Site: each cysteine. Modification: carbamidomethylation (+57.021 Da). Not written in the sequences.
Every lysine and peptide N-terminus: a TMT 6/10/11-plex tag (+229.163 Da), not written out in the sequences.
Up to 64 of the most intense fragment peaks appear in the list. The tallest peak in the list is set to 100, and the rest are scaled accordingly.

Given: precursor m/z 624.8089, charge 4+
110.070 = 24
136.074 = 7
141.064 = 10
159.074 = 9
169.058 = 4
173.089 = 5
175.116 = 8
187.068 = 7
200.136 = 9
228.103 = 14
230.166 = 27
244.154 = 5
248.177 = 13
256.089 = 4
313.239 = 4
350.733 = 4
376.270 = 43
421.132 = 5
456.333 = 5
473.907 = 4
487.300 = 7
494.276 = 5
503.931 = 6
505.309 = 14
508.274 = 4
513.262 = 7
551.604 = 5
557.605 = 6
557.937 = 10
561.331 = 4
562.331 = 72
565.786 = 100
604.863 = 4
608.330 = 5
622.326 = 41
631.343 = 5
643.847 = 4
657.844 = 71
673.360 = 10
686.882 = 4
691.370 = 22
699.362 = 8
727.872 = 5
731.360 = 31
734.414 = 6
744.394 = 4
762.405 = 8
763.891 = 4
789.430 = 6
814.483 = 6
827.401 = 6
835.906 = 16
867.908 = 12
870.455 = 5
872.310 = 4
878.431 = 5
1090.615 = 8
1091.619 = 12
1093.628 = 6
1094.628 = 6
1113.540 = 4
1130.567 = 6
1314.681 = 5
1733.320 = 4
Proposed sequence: LCRVEQDLAM(+15.99)GTDAEGEK (confidence 99%)
Modifications: oxidation on M10; Molecular formula: C97[13C]8H176N26[15N]2O37S2; Theoretical neutral mass: 2495.2402 Da; Mass error: -13.5 ppm; Protein: Syntaxin-binding protein 1 (Stxbp1, O08599); Protein's organism: Mus musculus; Residues whose order the peaks leave open: L1-Q6, G11-D13
Peak labels: 565.786 b7++, 562.331 y3, 657.844 b9++, 376.270 y1, 622.326 b8++, 731.360 b10++, 230.166 whole tag, 691.370 y4, 505.309 y2, 867.908 b13++, 673.360 y4-H2O, 141.064 internal GT-H2O, 159.074 internal GT, 762.405 y5, 187.068 internal DA, 487.300 y2-H2O, 1130.567 b7, 244.154 y2-H2O++, 421.132 internal M(+15.99)GTD, 1314.681 b9, 870.455 b5-NH3, 508.274 b6++, 1113.540 b7-NH3, 744.394 y5-H2O

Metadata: Sample origin: Mus musculus. Proteins were cut into peptides with trypsin. The measurements used Orbitrap Exploris 240 as the mass spectrometer and HCD for fragmentation.